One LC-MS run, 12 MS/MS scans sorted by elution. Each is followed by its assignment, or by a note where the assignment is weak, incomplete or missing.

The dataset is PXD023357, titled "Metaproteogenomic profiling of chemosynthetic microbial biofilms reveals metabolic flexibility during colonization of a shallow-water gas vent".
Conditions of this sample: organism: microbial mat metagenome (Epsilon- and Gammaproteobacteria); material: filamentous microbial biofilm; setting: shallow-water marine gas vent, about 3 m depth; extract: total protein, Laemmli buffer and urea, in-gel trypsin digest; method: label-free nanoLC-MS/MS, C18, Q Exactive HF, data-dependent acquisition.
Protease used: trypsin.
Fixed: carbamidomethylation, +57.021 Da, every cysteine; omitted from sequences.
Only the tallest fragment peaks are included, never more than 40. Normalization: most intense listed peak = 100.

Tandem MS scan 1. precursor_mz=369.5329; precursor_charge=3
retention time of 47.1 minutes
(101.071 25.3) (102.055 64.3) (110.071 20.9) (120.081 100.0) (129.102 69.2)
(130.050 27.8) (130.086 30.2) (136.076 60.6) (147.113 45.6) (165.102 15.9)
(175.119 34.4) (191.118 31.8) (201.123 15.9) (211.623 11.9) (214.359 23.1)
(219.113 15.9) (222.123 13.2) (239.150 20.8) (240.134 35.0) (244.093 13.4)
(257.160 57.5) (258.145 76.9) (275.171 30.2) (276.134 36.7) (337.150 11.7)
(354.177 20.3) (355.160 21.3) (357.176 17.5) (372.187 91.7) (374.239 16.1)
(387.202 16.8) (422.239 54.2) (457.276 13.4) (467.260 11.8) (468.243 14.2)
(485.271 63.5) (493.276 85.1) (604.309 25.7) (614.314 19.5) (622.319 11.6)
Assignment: KQDLEAFQK, 99%
Elemental formula: C49H79N13O16
Theoretical neutral mass: 1105.5768 Da
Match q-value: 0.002
Stretches of unproven order: K1-Q2
Peak labels: y1 at 147.113, y2 at 275.171, y3 at 422.239, y3^2 at 211.623, y4 at 493.276, y5 at 622.319, b2 at 257.160, b3 at 372.187, b4 at 485.271, b5 at 614.314, y1-18 at 129.102, y1-17 at 130.086, y2-17 at 258.145, y5-18 at 604.309, b2-18 at 239.150, b2-17 at 240.134, b2-18^2 at 120.081, b3-18 at 354.177, b3-17 at 355.160, b4-18 at 467.260, b4-17 at 468.243, a4 at 457.276, internal-AF-28 at 191.118, internal-AF at 219.113, internal-QD at 244.093, internal-FQ at 276.134, internal-QDL at 357.176, imm(Q) at 101.071, imm(E) at 102.055

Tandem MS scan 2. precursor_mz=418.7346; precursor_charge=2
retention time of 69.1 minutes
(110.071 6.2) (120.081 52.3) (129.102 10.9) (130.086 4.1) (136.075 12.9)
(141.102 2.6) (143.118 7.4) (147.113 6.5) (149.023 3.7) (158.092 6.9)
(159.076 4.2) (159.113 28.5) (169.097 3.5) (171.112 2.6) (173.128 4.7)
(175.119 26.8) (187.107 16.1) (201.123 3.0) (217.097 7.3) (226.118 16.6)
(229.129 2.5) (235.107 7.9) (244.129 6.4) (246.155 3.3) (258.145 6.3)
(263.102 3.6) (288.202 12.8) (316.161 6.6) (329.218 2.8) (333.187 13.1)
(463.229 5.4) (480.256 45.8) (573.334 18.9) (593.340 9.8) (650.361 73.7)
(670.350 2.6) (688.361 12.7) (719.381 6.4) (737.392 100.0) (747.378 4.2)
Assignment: VSGLFSAR, 99%
Elemental formula: C37H61N11O11
Theoretical neutral mass: 835.4552 Da
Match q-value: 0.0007
Stretches of unproven order: none
Peak labels: y1 at 175.119, y2 at 246.155, y3 at 333.187, y4 at 480.256, y5 at 593.340, y6 at 650.361, y7 at 737.392, b2 at 187.107, b3 at 244.129, y1-17 at 158.092, y2-17 at 229.129, y3-17 at 316.161, y4-17 at 463.229, y7-18 at 719.381, b2-18 at 169.097, b3-18 at 226.118, a2 at 159.113, internal-GL-28 at 143.118, internal-SA at 159.076, internal-GL at 171.112, internal-FS-18 at 217.097, internal-FS at 235.107, internal-SGL at 258.145, imm(F) at 120.081

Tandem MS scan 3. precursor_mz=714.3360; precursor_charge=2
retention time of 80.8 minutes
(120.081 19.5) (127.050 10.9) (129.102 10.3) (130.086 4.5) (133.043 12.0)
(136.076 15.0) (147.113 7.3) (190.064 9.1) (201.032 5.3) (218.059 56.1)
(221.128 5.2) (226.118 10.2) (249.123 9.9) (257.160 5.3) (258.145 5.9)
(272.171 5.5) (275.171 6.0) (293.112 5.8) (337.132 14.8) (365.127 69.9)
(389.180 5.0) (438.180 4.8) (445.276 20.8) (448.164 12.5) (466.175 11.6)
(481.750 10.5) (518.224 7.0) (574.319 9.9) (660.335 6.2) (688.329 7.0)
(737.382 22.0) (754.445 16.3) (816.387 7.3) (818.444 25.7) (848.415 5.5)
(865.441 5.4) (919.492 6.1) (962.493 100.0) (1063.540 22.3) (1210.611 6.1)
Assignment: CGFTPQYEGLQK, 99%
Elemental formula: C63H94N16O20S
Theoretical neutral mass: 1426.6551 Da
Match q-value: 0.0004
Stretches of unproven order: C1-G2, G9-L10
Peak labels: y1 at 147.113, y2 at 275.171, y4 at 445.276, y5 at 574.319, y6 at 737.382, y7 at 865.441, y8 at 962.493, y8^2 at 481.750, y9 at 1063.540, y10 at 1210.611, b2 at 218.059, b3 at 365.127, b4 at 466.175, y1-18 at 129.102, y1-17 at 130.086, y2-18 at 257.160, y2-17 at 258.145, y7-17 at 848.415, b4-18 at 448.164, a1 at 133.043, a2 at 190.064, a3 at 337.132, a4 at 438.180, internal-FT-28 at 221.128, internal-PQ at 226.118, internal-FT at 249.123, internal-YE at 293.112, internal-PQY at 389.180, internal-PQYE at 518.224, internal-PQYEGL at 688.329, imm(F) at 120.081, imm(Y) at 136.076

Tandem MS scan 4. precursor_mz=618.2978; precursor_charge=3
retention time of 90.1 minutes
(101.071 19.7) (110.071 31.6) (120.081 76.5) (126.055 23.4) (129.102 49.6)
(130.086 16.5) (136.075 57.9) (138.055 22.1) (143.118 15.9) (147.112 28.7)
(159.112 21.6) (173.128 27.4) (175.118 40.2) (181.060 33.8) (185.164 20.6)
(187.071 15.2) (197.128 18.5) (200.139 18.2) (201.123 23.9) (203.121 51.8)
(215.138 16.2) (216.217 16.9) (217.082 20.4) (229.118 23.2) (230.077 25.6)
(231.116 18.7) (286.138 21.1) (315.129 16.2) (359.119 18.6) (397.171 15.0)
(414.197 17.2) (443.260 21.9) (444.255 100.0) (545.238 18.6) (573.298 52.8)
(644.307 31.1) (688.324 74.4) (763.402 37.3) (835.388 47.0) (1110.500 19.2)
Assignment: MVQGEVVSSTFDEPATR, 99%
Elemental formula: C78H125N21O29S
Theoretical neutral mass: 1851.8673 Da
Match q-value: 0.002
Stretches of unproven order: M1-V2, Q3-E5, S8-T10, P14-T16
Peak labels: y1 at 175.118, y4 at 444.255, y5 at 573.298, y6 at 688.324, y7 at 835.388, y10 at 1110.500, b2 at 231.116, b5 at 545.238, b6 at 644.307, a2 at 203.121, internal-GE at 187.071, internal-EV-28 at 201.123, internal-EV at 229.118, internal-GEV at 286.138, internal-QGE at 315.129, internal-VQGE at 414.197, imm(Q) at 101.071, imm(F) at 120.081

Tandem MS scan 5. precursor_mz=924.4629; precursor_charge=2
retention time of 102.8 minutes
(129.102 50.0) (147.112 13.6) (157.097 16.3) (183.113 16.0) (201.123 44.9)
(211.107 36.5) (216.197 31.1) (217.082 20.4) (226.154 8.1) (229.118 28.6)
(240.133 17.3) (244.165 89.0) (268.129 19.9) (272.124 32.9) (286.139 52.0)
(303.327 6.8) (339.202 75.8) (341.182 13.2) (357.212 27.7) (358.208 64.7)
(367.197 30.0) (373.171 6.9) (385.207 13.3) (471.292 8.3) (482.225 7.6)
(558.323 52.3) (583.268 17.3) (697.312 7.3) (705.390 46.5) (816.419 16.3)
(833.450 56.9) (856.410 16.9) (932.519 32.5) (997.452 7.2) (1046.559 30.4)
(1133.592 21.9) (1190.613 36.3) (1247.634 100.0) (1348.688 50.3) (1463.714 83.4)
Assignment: EVGVDTGGSNVQFSINPK, 99%
Elemental formula: C79H126N22O29
Theoretical neutral mass: 1846.9061 Da
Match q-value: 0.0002
Stretches of unproven order: E1-V2
Peak labels: y1 at 147.112, y2 at 244.165, y3 at 358.208, y4 at 471.292, y5 at 558.323, y6 at 705.390, y7 at 833.450, y8 at 932.519, y9 at 1046.559, y10 at 1133.592, y11 at 1190.613, y12 at 1247.634, y13 at 1348.688, y14 at 1463.714, b2 at 229.118, b3 at 286.139, b4 at 385.207, y1-18 at 129.102, y2-18 at 226.154, y3-17 at 341.182, y7-17 at 816.419, b2-18 at 211.107, b3-18 at 268.129, b4-18 at 367.197, b5-18 at 482.225, b6-18 at 583.268, b8-18 at 697.312, b11-18 at 997.452, a2 at 201.123, a4 at 357.212, internal-VG at 157.097, internal-DT at 217.082, internal-GVD at 272.124, internal-GVDT at 373.171

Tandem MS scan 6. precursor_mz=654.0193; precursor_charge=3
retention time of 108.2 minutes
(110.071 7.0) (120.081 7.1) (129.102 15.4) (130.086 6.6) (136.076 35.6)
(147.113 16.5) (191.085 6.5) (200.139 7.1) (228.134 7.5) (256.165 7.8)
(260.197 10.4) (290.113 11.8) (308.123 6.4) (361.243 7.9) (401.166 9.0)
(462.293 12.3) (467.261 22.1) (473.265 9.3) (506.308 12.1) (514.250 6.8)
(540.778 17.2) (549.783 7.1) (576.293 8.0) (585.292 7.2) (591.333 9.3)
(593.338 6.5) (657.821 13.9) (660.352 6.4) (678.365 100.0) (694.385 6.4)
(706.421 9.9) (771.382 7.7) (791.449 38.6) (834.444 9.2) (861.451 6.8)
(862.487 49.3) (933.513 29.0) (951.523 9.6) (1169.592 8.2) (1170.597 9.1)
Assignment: VGVLHSLSGTM[+15.9949]AISETTLK, 99%
Elemental formula: C84H146N22O29S
Theoretical neutral mass: 1959.0347 Da
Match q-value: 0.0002
Stretches of unproven order: V1-V3, L4-H5, S8-T10
Peak labels: y1 at 147.113, y2 at 260.197, y3 at 361.243, y4 at 462.293, y5 at 591.333, y6 at 678.365, y7 at 791.449, y8 at 862.487, b3 at 256.165, b5 at 506.308, b6 at 593.338, b7 at 706.421, b10 at 951.523, b11^2 at 549.783, b12 at 1169.592, y1-17 at 130.086, y6-18 at 660.352, b10-18 at 933.513, b10-18^2 at 467.261, b11-18^2 at 540.778, b12-18^2 at 576.293, a2 at 129.102, imm(H) at 110.071, b12 isotope at 1170.597

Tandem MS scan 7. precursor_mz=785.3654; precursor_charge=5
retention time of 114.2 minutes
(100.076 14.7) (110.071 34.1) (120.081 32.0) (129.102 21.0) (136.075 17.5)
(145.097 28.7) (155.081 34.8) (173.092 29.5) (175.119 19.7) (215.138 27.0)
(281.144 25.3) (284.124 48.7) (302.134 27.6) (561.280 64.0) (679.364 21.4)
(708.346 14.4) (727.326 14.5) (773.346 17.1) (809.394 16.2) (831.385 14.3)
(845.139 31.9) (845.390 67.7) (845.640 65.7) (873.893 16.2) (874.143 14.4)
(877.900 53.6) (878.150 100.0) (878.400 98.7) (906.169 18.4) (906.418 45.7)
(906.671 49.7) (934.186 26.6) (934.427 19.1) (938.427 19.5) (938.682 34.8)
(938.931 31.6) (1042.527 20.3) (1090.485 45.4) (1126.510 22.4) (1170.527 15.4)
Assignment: ATEIMGGDFTKENLVHPNDDVNKGQSSNDTFPTGMR, 60%; none of these, 40%
Peak labels: y1 at 175.119, y5 at 561.280, y5^2 at 281.144, y6 at 708.346, y7 at 809.394, y20^2 at 1090.485, y20^3 at 727.326, y31^3 at 1126.510, b2 at 173.092, b3 at 302.134, y8-18 at 906.418, b2-18 at 155.081, b3-18 at 284.124, a2 at 145.097, imm(H) at 110.071, imm(F) at 120.081

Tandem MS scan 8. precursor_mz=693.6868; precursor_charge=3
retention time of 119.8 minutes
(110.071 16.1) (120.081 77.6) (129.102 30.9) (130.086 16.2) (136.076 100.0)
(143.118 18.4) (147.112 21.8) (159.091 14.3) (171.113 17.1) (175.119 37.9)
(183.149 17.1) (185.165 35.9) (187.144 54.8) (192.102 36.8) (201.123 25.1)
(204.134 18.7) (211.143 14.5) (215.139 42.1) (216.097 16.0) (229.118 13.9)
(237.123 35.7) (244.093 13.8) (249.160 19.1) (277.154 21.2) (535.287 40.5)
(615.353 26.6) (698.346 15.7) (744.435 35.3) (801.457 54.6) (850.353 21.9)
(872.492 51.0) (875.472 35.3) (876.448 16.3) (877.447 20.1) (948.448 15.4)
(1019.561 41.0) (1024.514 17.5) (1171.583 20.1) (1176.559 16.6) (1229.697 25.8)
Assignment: YTNEDLNPLFAGPGSSLKR, 90%
Elemental formula: C92H143N25O30
Theoretical neutral mass: 2078.0433 Da
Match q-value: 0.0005
Stretches of unproven order: Y1-N7, P8-L9, P13-K18
Peak labels: y1 at 175.119, y7 at 744.435, y8 at 801.457, y9 at 872.492, y10 at 1019.561, y12 at 1229.697, y12^2 at 615.353, b7 at 850.353, a2 at 237.123, internal-PL-28 at 183.149, internal-SL at 201.123, internal-PL at 211.143, internal-TN at 216.097, internal-DL at 229.118, internal-NE at 244.093, imm(F) at 120.081, imm(Y) at 136.076

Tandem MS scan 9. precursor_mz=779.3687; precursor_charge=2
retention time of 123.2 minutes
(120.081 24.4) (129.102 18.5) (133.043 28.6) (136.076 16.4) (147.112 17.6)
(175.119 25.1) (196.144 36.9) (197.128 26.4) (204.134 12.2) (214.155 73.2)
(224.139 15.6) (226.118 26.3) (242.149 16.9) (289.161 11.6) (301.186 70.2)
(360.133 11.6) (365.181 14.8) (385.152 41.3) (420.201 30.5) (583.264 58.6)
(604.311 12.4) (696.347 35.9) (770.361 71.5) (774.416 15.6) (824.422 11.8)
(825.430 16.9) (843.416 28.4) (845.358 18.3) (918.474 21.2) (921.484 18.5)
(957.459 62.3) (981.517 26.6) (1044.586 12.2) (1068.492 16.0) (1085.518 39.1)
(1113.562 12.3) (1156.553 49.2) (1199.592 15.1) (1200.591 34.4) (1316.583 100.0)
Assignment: QICAQNFLYMNR, 99%
Elemental formula: C67H104N20O19S2
Theoretical neutral mass: 1556.7228 Da
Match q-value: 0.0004
Stretches of unproven order: Q1-I2
Peak labels: y1 at 175.119, y2 at 289.161, y3 at 420.201, y4 at 583.264, y5 at 696.347, y6 at 843.416, y7 at 957.459, y8 at 1085.518, y9 at 1156.553, y10 at 1316.583, b2 at 242.149, y8-17 at 1068.492, b2-18 at 224.139, b3-17 at 385.152, b7-17 at 845.358, a2 at 214.155, p-18^2 at 770.361, internal-CAQ at 360.133, imm(F) at 120.081, imm(C(cam)) at 133.043, imm(Y) at 136.076

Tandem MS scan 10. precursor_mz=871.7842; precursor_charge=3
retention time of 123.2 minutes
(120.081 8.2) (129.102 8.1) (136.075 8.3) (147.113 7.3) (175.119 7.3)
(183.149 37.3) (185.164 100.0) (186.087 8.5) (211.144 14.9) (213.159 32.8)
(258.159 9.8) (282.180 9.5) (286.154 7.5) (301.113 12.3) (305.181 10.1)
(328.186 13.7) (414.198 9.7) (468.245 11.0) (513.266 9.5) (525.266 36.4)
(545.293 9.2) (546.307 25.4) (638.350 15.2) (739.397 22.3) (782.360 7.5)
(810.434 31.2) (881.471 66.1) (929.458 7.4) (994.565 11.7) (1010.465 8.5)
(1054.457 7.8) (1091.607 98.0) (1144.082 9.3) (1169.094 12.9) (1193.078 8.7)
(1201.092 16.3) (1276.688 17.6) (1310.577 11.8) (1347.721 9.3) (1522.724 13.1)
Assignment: VIDGQLDGAHM[+15.9949]LAGQPIAATIGYGTK, 50%; VIDGQLDGAHM[+15.9949]LAGQPLAATIGYGTK, 50%
Peak labels (first sequence): y1 at 147.113, y3 at 305.181, y4 at 468.245, y5 at 525.266, y6 at 638.350, y7 at 739.397, y8 at 810.434, y9 at 881.471, y11 at 1091.607, y11^2 at 546.307, y13 at 1276.688, y14 at 1347.721, y24^2 at 1201.092, b2 at 213.159, b3 at 328.186, b5 at 513.266, b15 at 1522.724, y1-18 at 129.102, y24-64^2 at 1169.094, b19-17^2 at 929.458, a2 at 185.164, internal-PI-28 at 183.149, internal-GQ at 186.087, internal-PI at 211.144, internal-PIA at 282.180, internal-DGQ at 301.113, internal-IDGQ at 414.198, imm(Y) at 136.075

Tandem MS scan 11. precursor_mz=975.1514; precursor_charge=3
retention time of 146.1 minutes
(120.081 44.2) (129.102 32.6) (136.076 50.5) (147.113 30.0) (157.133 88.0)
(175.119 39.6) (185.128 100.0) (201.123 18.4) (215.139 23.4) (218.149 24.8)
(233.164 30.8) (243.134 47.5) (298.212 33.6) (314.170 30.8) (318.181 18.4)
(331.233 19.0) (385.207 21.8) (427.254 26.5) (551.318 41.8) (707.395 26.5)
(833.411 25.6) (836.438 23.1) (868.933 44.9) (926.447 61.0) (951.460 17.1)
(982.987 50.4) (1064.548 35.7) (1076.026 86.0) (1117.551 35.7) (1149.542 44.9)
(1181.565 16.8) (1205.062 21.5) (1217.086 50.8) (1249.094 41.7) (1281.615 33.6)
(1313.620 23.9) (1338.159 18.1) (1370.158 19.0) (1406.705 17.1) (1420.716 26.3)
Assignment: AIIEAQM[+15.9949]WLDASWENREEAIGYLAK, 99%
Elemental formula: C131H199N33O41S
Theoretical neutral mass: 2922.4222 Da
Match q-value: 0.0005
Stretches of unproven order: A1-I2, A5-Q6, S12-I20, G21-Y22
Peak labels: y1 at 147.113, y2 at 218.149, y3 at 331.233, y5 at 551.318, y14^2 at 833.411, y15^2 at 868.933, y16^2 at 926.447, y17^2 at 982.987, y18^2 at 1076.026, y19^2 at 1149.542, y21^2 at 1249.094, y22^2 at 1313.620, y23^2 at 1370.158, b2 at 185.128, b3 at 298.212, b4 at 427.254, y1-18 at 129.102, y2-17 at 201.123, y19-64^2 at 1117.551, y20-17^2 at 1205.062, y21-64^2 at 1217.086, y22-64^2 at 1281.615, y23-64^2 at 1338.159, a2 at 157.133, internal-IE-28 at 215.139, internal-IE at 243.134, internal-IEA at 314.170, imm(Y) at 136.076

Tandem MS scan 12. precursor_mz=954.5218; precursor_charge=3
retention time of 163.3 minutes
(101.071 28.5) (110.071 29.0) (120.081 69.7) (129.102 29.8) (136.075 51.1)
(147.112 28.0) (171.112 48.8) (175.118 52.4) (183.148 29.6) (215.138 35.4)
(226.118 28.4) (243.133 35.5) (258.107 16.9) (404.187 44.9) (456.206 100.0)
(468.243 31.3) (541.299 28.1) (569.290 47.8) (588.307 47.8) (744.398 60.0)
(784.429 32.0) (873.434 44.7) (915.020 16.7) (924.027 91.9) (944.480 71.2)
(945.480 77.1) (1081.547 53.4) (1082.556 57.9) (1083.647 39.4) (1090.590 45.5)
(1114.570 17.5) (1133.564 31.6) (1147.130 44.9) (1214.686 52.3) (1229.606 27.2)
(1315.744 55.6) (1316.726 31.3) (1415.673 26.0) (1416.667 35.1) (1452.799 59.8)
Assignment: TPQEILAFDPALLHTMGITQLLSPVR, 90%
Elemental formula: C130H213N33O37S
Theoretical neutral mass: 2860.5521 Da
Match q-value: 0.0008
Stretches of unproven order: T1-E4, A7-D9, P10-L13, G17-V25
Peak labels: y1 at 175.118, y10 at 1083.647, y11 at 1214.686, y12 at 1315.744, y13 at 1452.799, y17^2 at 924.027, y20^2 at 1090.590, y21^2 at 1147.130, b4 at 456.206, b5 at 569.290, y17-18^2 at 915.020, a2 at 171.112, a5 at 541.299, internal-IT at 215.138, internal-PQ at 226.118, internal-EI at 243.133, internal-QE at 258.107, internal-PQEI at 468.243, imm(Q) at 101.071, imm(H) at 110.071, imm(F) at 120.081